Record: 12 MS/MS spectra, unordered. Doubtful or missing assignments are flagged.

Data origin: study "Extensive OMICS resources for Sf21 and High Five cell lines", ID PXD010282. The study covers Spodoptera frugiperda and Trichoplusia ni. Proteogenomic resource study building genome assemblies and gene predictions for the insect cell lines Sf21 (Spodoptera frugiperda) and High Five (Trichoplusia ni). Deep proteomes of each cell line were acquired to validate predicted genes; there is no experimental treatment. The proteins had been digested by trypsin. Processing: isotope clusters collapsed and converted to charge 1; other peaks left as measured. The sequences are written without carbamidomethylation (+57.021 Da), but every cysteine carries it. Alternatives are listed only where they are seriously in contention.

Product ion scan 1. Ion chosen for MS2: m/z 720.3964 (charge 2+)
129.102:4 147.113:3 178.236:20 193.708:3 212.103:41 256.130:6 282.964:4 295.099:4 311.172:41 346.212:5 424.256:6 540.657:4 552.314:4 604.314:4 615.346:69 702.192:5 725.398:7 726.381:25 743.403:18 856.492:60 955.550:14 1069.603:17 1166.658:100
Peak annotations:
y1	147.113
y3	346.212
y6	615.346
y7	743.403
y8	856.492
y9	955.550
y10	1069.603
y11	1166.658
y1-H2O	129.102
y7-H2O	725.398
y7-NH3	726.381
b3-H2O	256.130
internal-PN	212.103
internal-VPN	311.172
internal-PNVI	424.256
internal-PNVIQ	552.314
Assignment: SSVPNVIQPTAAQK
Certainty: 99%
Competing matches: none in contention

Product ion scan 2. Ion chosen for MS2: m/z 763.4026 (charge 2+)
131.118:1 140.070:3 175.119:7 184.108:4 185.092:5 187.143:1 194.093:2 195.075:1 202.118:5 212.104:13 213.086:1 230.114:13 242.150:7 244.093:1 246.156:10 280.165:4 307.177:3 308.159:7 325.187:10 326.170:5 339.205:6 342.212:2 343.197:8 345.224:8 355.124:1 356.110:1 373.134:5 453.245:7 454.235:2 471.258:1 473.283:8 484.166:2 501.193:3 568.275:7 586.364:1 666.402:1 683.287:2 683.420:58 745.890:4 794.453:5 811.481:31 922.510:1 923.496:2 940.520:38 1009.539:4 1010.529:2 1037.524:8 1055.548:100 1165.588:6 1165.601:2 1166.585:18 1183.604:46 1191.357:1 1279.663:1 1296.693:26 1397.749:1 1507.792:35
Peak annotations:
y1	175.119
y2	246.156
y3	345.224
y4	473.283
y5	586.364
y6	683.420
y6^2	342.212
y7	811.481
y8	940.520
y9	1055.548
y10	1183.604
y11	1296.693
y12	1397.749
b2	230.114
b3	343.197
b4	471.258
y7-NH3	794.453
y8-H2O	922.510
y8-NH3	923.496
y10-H2O	1165.601
y10-NH3	1166.585
y11-NH3	1279.663
b2-H2O	212.104
b2-NH3	213.086
b3-H2O	325.187
b3-NH3	326.170
b4-H2O	453.245
b5-H2O	568.275
a2	202.118
internal-LQ	242.150
internal-QN[Deamidated]	244.093
internal-QPL	339.205
internal-QN[Deamidated]E-H2O	355.124
internal-QN[Deamidated]E	373.134
internal-QN[Deamidated]EQ	501.193
Assignment: QTLQN[Deamidated]EQPLQVAR
Certainty: 99%
Competing matches: none in contention

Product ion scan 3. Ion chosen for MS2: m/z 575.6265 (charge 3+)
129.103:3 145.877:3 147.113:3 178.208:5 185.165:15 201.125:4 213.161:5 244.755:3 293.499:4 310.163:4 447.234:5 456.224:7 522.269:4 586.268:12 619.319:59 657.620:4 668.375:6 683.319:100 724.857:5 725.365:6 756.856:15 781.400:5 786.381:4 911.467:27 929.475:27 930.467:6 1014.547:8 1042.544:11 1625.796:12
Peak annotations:
y4	586.268
y5	683.319
y13^2	756.856
y14	1625.796
b2	213.161
b6	668.375
b9	929.475
b10	1042.544
y4-CH4SO	522.269
y5-CH4SO	619.319
y13-CH4SO^2	724.857
b9-H2O	911.467
a2	185.165
internal-LS	201.125
internal-SRPN[Deamidated]	456.224
y13-CH4SO^2 isotope	725.365
Assignment: VLSRPN[Deamidated]SSSLPTM[Oxidation]YR
Certainty: 40%
Competing matches: something else (confidence 60%)

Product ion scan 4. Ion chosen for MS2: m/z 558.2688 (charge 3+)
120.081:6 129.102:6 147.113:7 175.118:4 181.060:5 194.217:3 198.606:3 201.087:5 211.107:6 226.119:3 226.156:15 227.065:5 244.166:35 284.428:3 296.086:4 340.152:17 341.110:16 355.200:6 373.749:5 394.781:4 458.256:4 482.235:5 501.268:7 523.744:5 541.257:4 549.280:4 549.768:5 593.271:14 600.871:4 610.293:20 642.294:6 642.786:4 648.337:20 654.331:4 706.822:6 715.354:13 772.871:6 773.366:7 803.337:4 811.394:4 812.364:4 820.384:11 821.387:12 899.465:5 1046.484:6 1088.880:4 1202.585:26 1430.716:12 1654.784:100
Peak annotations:
y1	147.113
y2	244.166
y4	501.268
y5	648.337
y7	820.384
y9	1046.484
y9^2	523.744
y10	1202.585
y12^2	715.354
y13^2	772.871
y1-H2O	129.102
y2-H2O	226.156
y3-NH3	355.200
b2-NH3	227.065
b3-NH3	341.110
b5-NH3	610.293
internal-QP	226.119
Imm-F	120.081
y13^2 isotope	773.366
Assignment: QDNLRPEGDFEQPK
Certainty: 99%
Competing matches: none in contention

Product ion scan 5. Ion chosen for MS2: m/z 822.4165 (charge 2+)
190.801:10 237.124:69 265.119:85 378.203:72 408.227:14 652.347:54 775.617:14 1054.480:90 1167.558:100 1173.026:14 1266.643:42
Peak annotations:
y4	408.227
y6	652.347
y10	1054.480
y11	1167.558
y12	1266.643
b2	265.119
b3	378.203
a2	237.124
Assignment: TYLVLGGQCPFGGFK
Certainty: 90%
Competing matches: none in contention

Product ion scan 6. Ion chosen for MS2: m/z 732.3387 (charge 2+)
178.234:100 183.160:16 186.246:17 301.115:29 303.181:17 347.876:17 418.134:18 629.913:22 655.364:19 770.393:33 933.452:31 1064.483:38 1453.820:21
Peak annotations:
y6	655.364
y7	770.393
y8	933.452
y9	1064.483
b3	301.115
Assignment: GNEVMYN[Deamidated]GHTGRK
Certainty: 90%
Competing matches: none in contention

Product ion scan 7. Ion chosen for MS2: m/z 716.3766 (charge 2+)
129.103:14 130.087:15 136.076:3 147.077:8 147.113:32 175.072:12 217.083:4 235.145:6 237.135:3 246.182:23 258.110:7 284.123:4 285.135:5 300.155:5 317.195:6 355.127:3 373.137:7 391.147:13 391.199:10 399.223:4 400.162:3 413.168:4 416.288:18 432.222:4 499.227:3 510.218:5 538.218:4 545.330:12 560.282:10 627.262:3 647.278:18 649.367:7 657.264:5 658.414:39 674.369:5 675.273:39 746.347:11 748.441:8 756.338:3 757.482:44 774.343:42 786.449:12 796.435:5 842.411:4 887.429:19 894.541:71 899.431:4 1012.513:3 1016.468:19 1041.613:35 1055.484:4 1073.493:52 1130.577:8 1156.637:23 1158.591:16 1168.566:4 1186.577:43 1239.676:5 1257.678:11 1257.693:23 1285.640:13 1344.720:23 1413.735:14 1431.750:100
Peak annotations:
y1	147.113
y2	246.182
y4	416.288
y5	545.330
y6	658.414
y7	757.482
y8	894.541
y9	1041.613
y10	1156.637
y11	1257.678
y12	1344.720
b2	175.072
b4	391.147
b5	538.218
b6	675.273
b7	774.343
b8	887.429
b9	1016.468
b10	1073.493
b11	1186.577
b12	1285.640
y1-H2O	129.103
y1-NH3	130.087
y11-H2O	1239.676
b3-H2O	258.110
b4-H2O	373.137
b6-H2O	657.264
b7-H2O	756.338
b10-H2O	1055.484
b11-H2O	1168.566
a2	147.077
a5	510.218
a6	647.278
a7	746.347
precursor	1431.750
internal-TD	217.083
internal-HV	237.135
internal-FH	285.135
internal-LEG	300.155
internal-VLEG	399.223
internal-DFH	400.162
internal-DFHV	499.227
Assignment: SSTDFHVLEGLVK
Certainty: 99%
Competing matches: none in contention

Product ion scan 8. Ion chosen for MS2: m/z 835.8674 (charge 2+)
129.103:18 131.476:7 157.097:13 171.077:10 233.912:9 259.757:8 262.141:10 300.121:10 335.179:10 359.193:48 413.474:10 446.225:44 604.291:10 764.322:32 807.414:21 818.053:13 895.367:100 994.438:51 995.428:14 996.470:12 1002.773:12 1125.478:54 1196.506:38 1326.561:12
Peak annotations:
y2	262.141
y3	359.193
y4	446.225
y6	604.291
y7	764.322
y8	895.367
y9	994.438
y10	1125.478
y11	1196.506
b2	157.097
a2	129.103
internal-SPD	300.121
Assignment: GVTSEAMVMCASSPDK as its M+1 isotope
Certainty: 99%
Competing matches: none in contention

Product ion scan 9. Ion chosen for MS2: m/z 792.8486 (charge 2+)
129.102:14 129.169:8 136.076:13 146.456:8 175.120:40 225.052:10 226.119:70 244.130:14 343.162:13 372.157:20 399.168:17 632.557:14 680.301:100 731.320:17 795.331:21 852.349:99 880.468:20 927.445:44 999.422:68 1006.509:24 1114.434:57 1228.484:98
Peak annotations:
y1	175.120
y5	680.301
y6	795.331
y7	852.349
y8	999.422
y9	1114.434
y10	1228.484
b3	244.130
b3-H2O	226.119
internal-LND	343.162
Assignment: GSVLNDFGN[Deamidated]EFNDR
Certainty: 98%
Competing matches: none in contention

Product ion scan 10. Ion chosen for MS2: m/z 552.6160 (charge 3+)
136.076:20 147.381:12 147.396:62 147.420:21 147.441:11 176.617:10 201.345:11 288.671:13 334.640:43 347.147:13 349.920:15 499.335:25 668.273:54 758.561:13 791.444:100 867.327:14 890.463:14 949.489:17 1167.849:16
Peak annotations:
y4	499.335
y6	791.444
b6	668.273
b6^2	334.640
Imm-Y	136.076
Assignment: RGHDSDPVYEPVKR as its M+1 isotope
Certainty: 60%
Competing matches: something else (confidence 40%)

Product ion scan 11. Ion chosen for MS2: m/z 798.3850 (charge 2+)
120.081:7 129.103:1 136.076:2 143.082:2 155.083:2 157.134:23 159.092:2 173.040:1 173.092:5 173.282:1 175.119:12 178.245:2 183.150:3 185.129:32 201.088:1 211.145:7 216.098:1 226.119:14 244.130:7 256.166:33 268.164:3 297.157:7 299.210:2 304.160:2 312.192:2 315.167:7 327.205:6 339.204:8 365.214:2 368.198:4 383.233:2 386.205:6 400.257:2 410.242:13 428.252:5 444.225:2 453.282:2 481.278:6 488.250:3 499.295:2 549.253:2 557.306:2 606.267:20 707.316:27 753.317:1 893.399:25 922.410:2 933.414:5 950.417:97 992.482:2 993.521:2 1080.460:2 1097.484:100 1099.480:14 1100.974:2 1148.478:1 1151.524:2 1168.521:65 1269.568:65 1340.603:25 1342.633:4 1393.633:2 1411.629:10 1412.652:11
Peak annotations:
y1	175.119
y2	304.160
y4	549.253
y5	606.267
y6	707.316
y7	893.399
y8	950.417
y9	1097.484
y10	1168.521
y11	1269.568
y12	1340.603
y13	1411.629
b2	185.129
b3	256.166
b4	327.205
b5	428.252
b6	499.295
y9-NH3	1080.460
y13-H2O	1393.633
b5-H2O	410.242
b6-H2O	481.278
a2	157.134
a4	299.210
a5	400.257
internal-AA	143.082
internal-AT-H2O	155.083
internal-AT	173.092
internal-AAT-H2O	226.119
internal-AAT	244.130
internal-AATA	315.167
Imm-F	120.081
Imm-W	159.092
Assignment: ALAATAFGWTGNMER
Certainty: 99%
Competing matches: none in contention

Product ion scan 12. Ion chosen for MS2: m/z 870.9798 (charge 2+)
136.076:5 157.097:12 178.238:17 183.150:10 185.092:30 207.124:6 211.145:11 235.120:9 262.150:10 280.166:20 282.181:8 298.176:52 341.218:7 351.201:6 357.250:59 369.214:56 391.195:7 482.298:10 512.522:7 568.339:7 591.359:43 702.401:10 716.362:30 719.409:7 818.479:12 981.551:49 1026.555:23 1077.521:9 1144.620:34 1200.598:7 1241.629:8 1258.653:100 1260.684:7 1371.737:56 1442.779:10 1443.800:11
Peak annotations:
y3	357.250
y5	591.359
y6	719.409
y7	818.479
y8	981.551
y9	1144.620
y10	1258.653
y11	1371.737
y12	1442.779
b2	185.092
b3	298.176
b4	369.214
b5	482.298
y6-NH3	702.401
y10-NH3	1241.629
b3-H2O	280.166
b4-H2O	351.201
a2	157.097
a4	341.218
internal-PL-CO	183.150
internal-PH-CO	207.124
internal-PL	211.145
internal-PH	235.120
internal-PLA	282.181
internal-LNY	391.195
Imm-Y	136.076
Assignment: SPLALNYYVQPHPLK as its M+1 isotope
Certainty: 99%
Competing matches: none in contention